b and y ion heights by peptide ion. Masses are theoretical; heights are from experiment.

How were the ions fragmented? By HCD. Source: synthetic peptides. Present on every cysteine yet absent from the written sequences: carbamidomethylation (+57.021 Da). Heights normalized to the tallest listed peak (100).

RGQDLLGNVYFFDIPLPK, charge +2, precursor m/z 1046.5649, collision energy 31
(147.113 6) [y1] | (244.166 100) [y2] | (357.250 3) [y3] | (454.302 53) [y4] | (457.215 16) [b4] | (477.262 6) [b9^2] | (558.793 5) [b10^2] | (567.386 26) [y5] | (570.299 2) [b5] | (632.328 5) [b11^2] |
(682.413 3) [y6] | (683.383 6) [b6] | (705.862 1) [b12^2] | (740.405 2) [b7] | (763.375 9) [b13^2] | (829.482 2) [y7] | (854.448 4) [b8] | (868.444 1) [b15^2] | (953.516 12) [b9] | (976.550 1) [y8] |
(1116.580 10) [b10] | (1263.648 5) [b11] | (1410.716 2) [b12] | (1525.743 22) [b13] | (1638.828 9) [b14] | (1848.964 3) [b16]

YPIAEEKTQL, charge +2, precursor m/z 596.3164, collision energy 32
(132.102 15) [y1] | (260.160 12) [y2] | (261.123 55) [b2] | (361.208 6) [y3] | (374.207 12) [b3] | (445.245 12) [b4] | (466.258 2) [y8^2] | (489.303 18) [y4] | (514.785 68) [y9^2] | (574.287 6) [b5] |
(618.346 20) [y5] | (703.330 13) [b6] | (747.388 23) [y6] | (818.425 100) [y7] | (831.425 8) [b7] | (931.509 37) [y8] | (1028.562 10) [y9]

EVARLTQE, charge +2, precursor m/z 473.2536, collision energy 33
(148.060 51) [y1] | (229.118 10) [b2] | (276.119 7) [y2] | (377.167 3) [y3] | (456.257 16) [b4] | (490.251 3) [y4] | (569.341 6) [b5] | (646.352 12) [y5] | (670.388 24) [b6] | (717.389 100) [y6] |
(798.447 14) [b7] | (816.457 8) [y7]

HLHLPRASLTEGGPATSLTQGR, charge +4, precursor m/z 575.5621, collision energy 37
(175.119 18) [y1] | (232.140 11) [y2] | (251.150 72) [b2] | (252.154 4) [b6^3] | (360.199 16) [y3] | (388.209 4) [b3] | (457.249 9) [b13^3] | (461.247 78) [y4] | (501.293 4) [b4] | (513.304 11) [b9^2] |
(563.828 12) [b10^2] | (574.331 35) [y5] | (628.349 9) [b11^2] | (656.860 15) [b12^2] | (661.363 53) [y6] | (685.370 100) [b13^2] | (733.897 4) [b14^2] | (762.410 47) [y7] | (769.415 14) [b15^2] | (833.448 14) [y8] |
(1369.734 3) [b13]

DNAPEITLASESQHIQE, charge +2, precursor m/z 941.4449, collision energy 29
(148.060 4) [y1] | (230.077 100) [b2] | (276.119 14) [y2] | (301.114 47) [b3] | (398.167 4) [b4] | (526.262 35) [y4] | (527.210 23) [b5] | (640.294 32) [b6] | (654.321 9) [y5] | (741.353 42) [y6] |
(791.391 68) [y14^2] | (826.910 9) [y15^2] | (854.425 23) [b8] | (870.395 23) [y7] | (925.463 7) [b9] | (957.427 75) [y8] | (1028.464 95) [y9] | (1141.548 51) [y10] | (1242.596 67) [y11] | (1355.680 14) [y12] |
(1581.776 9) [y14]

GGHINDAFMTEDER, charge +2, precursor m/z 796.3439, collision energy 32
(175.119 13) [y1] | (252.109 100) [b3] | (304.162 48) [y2] | (365.193 20) [b4] | (419.188 5) [y3] | (479.236 6) [b5] | (548.231 2) [y4] | (594.263 8) [b6] | (649.279 7) [y5] | (665.300 6) [b7] |
(739.322 10) [y12^2] | (767.833 1) [y13^2] | (780.319 11) [y6] | (812.369 4) [b8] | (927.388 14) [y7] | (943.409 2) [b9] | (998.425 25) [y8] | (1113.452 13) [y9] | (1227.495 51) [y10] | (1288.526 3) [b12] |
(1340.579 22) [y11]

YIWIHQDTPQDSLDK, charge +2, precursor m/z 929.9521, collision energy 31
(147.113 19) [y1] | (262.140 35) [y2] | (277.155 42) [b2] | (375.224 13) [y3] | (462.256 42) [y4] | (463.234 90) [b3] | (576.318 19) [b4] | (577.283 16) [y5] | (642.297 90) [y11^2] | (698.839 26) [y12^2] |
(699.328 13) [b11^2] | (713.377 29) [b5] | (791.878 71) [y13^2] | (802.394 65) [y7] | (841.436 19) [b6] | (848.420 10) [y14^2] | (903.442 39) [y8] | (956.462 23) [b7] | (1018.469 45) [y9] | (1057.510 23) [b8] |
(1146.527 45) [y10] | (1283.586 100) [y11] | (1396.670 23) [y12] | (1397.648 19) [b11] | (1484.680 3) [b12] | (1582.750 10) [y13]

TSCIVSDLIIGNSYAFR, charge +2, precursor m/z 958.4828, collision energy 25
(175.119 6) [y1] | (322.187 7) [y2] | (349.118 20) [b3] | (393.224 9) [y3] | (462.202 26) [b4] | (556.288 7) [y4] | (561.270 19) [b5] | (643.320 10) [y5] | (648.302 3) [b6] | (757.363 19) [y6] |
(763.329 7) [b7] | (814.384 100) [y7] | (876.413 29) [b8] | (927.468 86) [y8] | (989.497 26) [b9] | (1040.552 46) [y9] | (1102.581 10) [b10] | (1153.636 17) [y10] | (1159.603 2) [b11] | (1268.663 24) [y11] |
(1355.695 76) [y12] | (1454.764 38) [y13] | (1567.848 9) [y14]